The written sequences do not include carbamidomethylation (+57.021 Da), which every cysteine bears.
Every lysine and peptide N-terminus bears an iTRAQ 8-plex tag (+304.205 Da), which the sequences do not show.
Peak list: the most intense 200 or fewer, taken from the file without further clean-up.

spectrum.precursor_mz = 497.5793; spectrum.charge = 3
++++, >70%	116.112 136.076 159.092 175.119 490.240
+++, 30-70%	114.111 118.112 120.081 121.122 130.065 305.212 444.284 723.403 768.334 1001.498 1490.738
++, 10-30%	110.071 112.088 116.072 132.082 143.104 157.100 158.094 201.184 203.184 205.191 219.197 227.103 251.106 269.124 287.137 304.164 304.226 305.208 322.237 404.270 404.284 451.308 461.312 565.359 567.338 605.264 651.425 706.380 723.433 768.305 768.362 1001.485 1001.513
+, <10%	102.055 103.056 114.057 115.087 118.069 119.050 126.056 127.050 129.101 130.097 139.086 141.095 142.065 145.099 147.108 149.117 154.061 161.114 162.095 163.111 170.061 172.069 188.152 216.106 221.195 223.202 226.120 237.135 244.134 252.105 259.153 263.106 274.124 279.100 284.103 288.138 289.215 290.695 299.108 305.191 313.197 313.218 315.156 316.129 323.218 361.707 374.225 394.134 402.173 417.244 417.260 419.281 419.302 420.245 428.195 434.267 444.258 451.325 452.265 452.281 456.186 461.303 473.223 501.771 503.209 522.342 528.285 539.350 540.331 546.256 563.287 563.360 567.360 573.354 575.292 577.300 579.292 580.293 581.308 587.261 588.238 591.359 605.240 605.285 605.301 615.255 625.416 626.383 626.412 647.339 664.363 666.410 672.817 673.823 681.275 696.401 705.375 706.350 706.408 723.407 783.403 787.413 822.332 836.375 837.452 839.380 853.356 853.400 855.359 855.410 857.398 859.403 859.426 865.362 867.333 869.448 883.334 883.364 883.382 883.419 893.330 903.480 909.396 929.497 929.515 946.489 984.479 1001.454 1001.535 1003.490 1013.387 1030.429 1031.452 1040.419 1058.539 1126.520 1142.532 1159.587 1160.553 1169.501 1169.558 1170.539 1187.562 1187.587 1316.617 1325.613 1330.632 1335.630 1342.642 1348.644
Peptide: RFDYDWER
Est. probability: 99%
Not ruled out: none close
PTMs: only the fixed ones | Molecular formula: C61[13C]7H95N18[15N]O19 | Calculated monoisotopic mass: 1489.7257 Da | Mass error: -6.4 ppm | Explained intensity: 45% | Bonds covered: 7 of 7 | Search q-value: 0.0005 | Measured neutral mass: 1489.716 Da | Stretches of unproven order: none
Fragment ions: y3 = 490.240, W immonium = 159.092, y1 = 175.119, reporter ion = 116.112, Y immonium = 136.076, prec = 1490.738, reporter ion = 114.111, reporter ion = 118.112, reporter ion = 121.122, b5 = 1001.498, cleaved tag = 305.212, y5 = 768.334, b3-NH3 = 706.380, y1-NH3 = 158.094, y4 = 605.264, R-NH3 immonium = 112.088, b1 = 461.312, y2 = 304.164, y2-NH3 = 287.137, b3 = 723.407, y3-NH3 = 473.223, b2-NH3 = 591.359, E immonium = 102.055, y6 = 883.364, b6 = 1187.587, y4-H2O = 587.261, b7 = 1316.617, y7 = 1030.429, y2-NH3 isotope = 288.138, b4-NH3 = 869.448, a6 = 1159.587, b5-NH3 = 984.479, y4-NH3 = 588.238, y7-NH3 = 1013.387, b6-NH3 = 1170.539, b6-H2O = 1169.558, y6-H2O = 865.362

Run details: The sample comes from Felis catus. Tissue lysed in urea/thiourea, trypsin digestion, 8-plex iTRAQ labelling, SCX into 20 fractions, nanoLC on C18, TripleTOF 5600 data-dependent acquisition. The protein sample was treated with trypsin for digestion. MS instrument: TripleTOF 5600.